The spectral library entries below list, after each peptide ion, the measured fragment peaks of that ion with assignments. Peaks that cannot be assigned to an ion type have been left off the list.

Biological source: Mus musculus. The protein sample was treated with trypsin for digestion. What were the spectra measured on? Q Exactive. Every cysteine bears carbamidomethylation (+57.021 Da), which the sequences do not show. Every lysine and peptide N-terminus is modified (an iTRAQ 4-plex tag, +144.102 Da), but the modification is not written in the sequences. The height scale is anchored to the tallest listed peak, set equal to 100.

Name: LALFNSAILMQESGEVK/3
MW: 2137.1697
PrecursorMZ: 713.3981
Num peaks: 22
101.07 9 immonium Q
102.06 9 immonium E
104.05 10 immonium M
120.08 54 immonium F
145.11 28 intact tag
258.19 10 b1
291.21 100 y1
329.23 9 b2
390.28 31 y2
442.32 23 b3
576.35 14 y4
589.38 15 b4
663.38 24 y5
703.43 21 b5
772.45 18 b6-H2O
790.46 19 b6
792.42 19 y6
843.48 26 b7-H2O
861.50 37 b7
903.46 13 y7-NH3
974.58 25 b8
1051.52 11 y8
Reliability: 99%

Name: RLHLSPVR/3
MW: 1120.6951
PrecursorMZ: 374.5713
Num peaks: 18
110.07 47 immonium H
112.09 10 immonium R-NH3
145.11 58 intact tag
158.09 28 y1-NH3
175.12 100 y1
257.16 10 y2-NH3
274.19 9 y2
276.18 12 b3^2
354.21 12 y3-NH3
367.23 6 b5-H2O^2
371.24 19 y3
397.27 12 b2-NH3
402.25 7 y7-H2O^2
458.27 25 y4
474.30 7 b7^2
523.36 12 a3
551.35 18 b3
571.36 9 y5
Reliability: 99%

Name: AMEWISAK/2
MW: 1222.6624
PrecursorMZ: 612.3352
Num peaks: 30
145.11 28 intact tag
159.09 12 immonium W
188.15 19 a1
216.15 34 b1
261.09 5 int(ME)
272.17 5 int(WI-CO)
288.14 3 int(EW-CO)
291.21 64 y1
298.12 3 int(EW-H2O)
300.17 2 int(WI)
316.13 5 int(EW)
319.19 6 a2
347.19 18 b2
362.25 42 y2
431.27 6 y3-H2O
447.17 7 int(MEW)
448.23 16 a3
449.28 100 y3
476.23 79 b3
544.36 2 y4-H2O
562.37 47 y4
634.31 18 a4
662.31 29 b4
748.45 33 y5
775.39 9 b5
844.41 4 b6-H2O
859.48 6 y6-H2O
862.43 3 b6
877.49 15 y6
1008.53 17 y7
Reliability: 99%